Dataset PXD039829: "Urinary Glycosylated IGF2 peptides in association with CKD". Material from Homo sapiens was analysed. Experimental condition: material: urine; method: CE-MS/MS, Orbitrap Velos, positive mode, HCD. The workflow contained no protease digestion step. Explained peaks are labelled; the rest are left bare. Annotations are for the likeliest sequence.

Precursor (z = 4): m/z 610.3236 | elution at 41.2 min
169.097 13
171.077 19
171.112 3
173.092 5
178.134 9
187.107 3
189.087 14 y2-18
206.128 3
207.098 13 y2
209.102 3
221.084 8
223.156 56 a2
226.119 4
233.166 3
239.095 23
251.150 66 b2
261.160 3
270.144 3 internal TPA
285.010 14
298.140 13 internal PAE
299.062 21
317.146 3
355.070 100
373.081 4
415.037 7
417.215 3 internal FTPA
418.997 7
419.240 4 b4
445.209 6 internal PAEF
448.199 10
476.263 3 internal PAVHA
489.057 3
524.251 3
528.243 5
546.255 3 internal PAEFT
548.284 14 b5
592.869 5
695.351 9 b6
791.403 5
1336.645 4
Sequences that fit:
1. HLPAEFTPAVHASLDKFLASVST (confidence 60%)
2. none of these (confidence 40%)